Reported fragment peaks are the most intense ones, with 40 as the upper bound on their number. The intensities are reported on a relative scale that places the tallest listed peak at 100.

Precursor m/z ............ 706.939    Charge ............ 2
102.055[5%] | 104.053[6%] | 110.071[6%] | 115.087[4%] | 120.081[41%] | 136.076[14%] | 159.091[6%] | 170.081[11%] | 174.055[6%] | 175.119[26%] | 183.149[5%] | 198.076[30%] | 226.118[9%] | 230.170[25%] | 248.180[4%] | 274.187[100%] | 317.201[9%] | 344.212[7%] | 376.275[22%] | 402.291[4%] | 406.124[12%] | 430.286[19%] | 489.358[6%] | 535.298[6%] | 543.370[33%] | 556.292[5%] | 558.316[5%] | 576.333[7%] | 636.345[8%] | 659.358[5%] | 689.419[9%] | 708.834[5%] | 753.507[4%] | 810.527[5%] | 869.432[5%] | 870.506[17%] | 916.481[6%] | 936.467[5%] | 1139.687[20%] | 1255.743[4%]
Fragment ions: 274.187 y2, 543.370 b3, 175.119 y1, 230.170 intact tag, 1139.687 b9, 430.286 b2, 870.506 y8, 317.201 b1, 810.527 b6, 753.507 b5, 402.291 a2
Sequence: [TMT6plex]-SLLPIGITDVR
Conf.: 99%
Next best: none close
Modifications: a TMT 6/10/11-plex tag on the N-terminus; Calculated mass: 1411.8602 Da; Intensity explained: 50%; Backbone bonds with an ion: 7 of 10; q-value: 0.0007; Source protein: Glutamate 5-kinase (proB, A0A6P1ZGX7); Residues the ladder does not order: P4-I5, I7-D9

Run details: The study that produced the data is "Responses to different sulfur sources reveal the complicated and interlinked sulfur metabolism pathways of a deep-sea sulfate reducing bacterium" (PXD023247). The sample comes from Oceanidesulfovibrio marinus. Recorded for this sample: run type: fraction series; strain: CS1; material: cells. Digestion enzyme: trypsin. Fragment spectra were generated by HCD and measured on Q Exactive Plus.